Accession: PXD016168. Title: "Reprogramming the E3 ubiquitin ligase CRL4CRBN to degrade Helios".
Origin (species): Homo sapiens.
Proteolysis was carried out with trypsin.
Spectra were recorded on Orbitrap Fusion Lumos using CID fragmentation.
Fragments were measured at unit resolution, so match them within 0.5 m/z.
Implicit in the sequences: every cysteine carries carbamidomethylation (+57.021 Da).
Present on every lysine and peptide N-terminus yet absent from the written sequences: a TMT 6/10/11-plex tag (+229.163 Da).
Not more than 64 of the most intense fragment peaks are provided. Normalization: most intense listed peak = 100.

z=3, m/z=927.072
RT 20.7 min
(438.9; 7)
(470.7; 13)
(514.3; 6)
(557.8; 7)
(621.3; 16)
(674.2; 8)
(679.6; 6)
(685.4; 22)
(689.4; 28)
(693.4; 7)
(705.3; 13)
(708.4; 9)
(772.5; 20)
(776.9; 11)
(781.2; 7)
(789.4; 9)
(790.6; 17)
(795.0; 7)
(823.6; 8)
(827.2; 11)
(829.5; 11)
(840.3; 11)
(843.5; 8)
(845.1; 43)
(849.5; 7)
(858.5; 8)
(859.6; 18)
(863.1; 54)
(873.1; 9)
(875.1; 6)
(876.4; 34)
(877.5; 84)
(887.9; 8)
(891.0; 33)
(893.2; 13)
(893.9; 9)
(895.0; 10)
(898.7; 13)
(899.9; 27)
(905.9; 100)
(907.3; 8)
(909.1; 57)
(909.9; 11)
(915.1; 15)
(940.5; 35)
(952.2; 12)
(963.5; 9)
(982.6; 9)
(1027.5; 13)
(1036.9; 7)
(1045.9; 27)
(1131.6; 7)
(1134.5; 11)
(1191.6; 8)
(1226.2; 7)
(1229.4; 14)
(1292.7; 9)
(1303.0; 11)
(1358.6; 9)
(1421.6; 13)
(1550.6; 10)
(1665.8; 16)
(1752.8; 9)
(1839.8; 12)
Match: VSTGDTSPCGTEEDSSPASPM(+15.99)HER
Reliability: very strong, 99%
Molecular formula: C107[13C]4H176N31[15N]O47S2; Monoisotopic mass: 2778.1912 Da; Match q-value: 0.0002; Protein: Uncharacterized protein KIAA0930 (KIAA0930, Q6ICG6); Position in protein: 261-284; Protein's organism: Homo sapiens
Identified fragments: 877.5 [b7], 940.5 [y8], 876.4 [b15²⁺], 689.4 [b5], 1045.9 [y19²⁺], 685.4 [y5], 772.5 [b6-H2O or y6], 859.6 [b7-H2O], 790.6 [b6], 1665.8 [b14], 1421.6 [b12], 1027.5 [y9], 470.7 [y8²⁺], 952.2 [y17²⁺], 1839.8 [b16], 1134.5 [b9], 1303.0 [b23²⁺], 1550.6 [b13], 1358.6 [y12], 1292.7 [b11], 1752.8 [b15], 843.5 [y7], 823.6 [y15²⁺], 1191.6 [b10], 849.5 [a7], 1036.9 [y19-H2O²⁺], 557.8 [y10²⁺], 795.0 [y14²⁺], 1226.2 [y23²⁺], 514.3 [y9²⁺]